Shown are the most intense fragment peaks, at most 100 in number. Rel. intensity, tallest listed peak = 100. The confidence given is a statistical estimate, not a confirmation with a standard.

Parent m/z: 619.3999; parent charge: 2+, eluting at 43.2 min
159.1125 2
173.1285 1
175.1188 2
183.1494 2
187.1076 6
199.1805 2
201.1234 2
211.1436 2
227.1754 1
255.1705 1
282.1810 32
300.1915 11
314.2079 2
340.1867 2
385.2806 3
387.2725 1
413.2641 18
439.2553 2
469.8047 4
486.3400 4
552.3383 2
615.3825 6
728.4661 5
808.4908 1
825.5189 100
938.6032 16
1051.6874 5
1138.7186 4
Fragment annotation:
  175.1188 y1 +R
  387.2725 y3 +IV
  486.3400 y4 +V
  615.3825 y5 +E
  728.4661 y6 +L
  825.5189 y7 +P
  413.2641 y7^2
  938.6032 y8 +L
  469.8047 y8^2
  1051.6874 y9 +I
  1138.7186 y10 +S
  187.1076 b2 +VS
  300.1915 b3 +I
  808.4908 y7-NH3
  282.1810 b3-H2O
  159.1125 a2
  173.1285 int(SI-CO)
  183.1494 int(LP-CO)
  199.1805 int(IL-CO)
  201.1234 int(SI)
  211.1436 int(LP)
  227.1754 int(IL)
  314.2079 int(SIL)
  340.1867 int(PLE)
  439.2553 int(PLEV)
  552.3383 int(PLEVI)
Sequences that fit:
1. VSILPLEVIVR, 0.99
Mods: none
Calculated mass: 1236.7806 Da
Precursor error: +3.8 ppm
Backbone bonds with an ion: 9 of 10
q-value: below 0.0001
Measured neutral mass: 1236.785 Da

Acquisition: Sample source (organism): Akkermansia muciniphila ATCC BAA-835. Experimental condition: strain: MucT (ATCC BAA-835); material: cells; medium: basal medium; treatment: vehicle control; time: 21 h. Proteins were cut into peptides with trypsin. MS2 spectra: HCD, acquired on Orbitrap Exploris 480.